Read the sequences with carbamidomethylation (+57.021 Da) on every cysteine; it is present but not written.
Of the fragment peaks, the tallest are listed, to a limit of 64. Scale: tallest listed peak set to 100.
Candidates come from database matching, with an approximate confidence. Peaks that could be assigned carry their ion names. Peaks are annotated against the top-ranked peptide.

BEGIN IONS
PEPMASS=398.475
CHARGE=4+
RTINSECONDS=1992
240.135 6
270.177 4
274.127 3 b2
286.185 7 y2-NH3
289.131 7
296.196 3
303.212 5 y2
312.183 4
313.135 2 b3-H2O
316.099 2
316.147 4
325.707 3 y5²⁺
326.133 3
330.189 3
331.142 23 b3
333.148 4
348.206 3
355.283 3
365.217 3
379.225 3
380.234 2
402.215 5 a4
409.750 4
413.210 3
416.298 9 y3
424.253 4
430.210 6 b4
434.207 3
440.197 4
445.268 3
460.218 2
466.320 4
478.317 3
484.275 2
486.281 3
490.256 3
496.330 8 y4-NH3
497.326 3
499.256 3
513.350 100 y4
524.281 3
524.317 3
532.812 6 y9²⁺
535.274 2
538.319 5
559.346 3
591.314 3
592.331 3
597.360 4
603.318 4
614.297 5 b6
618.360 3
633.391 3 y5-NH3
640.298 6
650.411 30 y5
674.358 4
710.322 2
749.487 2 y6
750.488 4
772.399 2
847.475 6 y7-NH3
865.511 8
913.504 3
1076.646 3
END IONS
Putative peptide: LCGVPSLDVHPLKR (99%)
Chemical formula: C70H119N21O19S | Calculated mass: 1589.8712 Da | Cleavages seen: 10 of 13 | Species: Caulobacter vibrioides | Observed mass: 1589.871 Da | Residues whose order the peaks leave open: L1-C2, L7-D8, K13-R14

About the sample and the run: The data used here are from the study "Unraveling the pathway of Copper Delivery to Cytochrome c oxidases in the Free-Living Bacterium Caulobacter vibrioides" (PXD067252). The specimen is from Caulobacter vibrioides NA1000. Washed cell pellets lysed by pressure disruption with 0.01% SDS; FASP with DTT/iodoacetamide and overnight trypsin digestion; nanoElute C18 25 cm nano-LC coupled to timsTOF Pro, DDA-PASEF, Mascot search. Experimental condition: strain: NA1000; material: whole cells. Digest: trypsin. Measured on timsTOF Pro.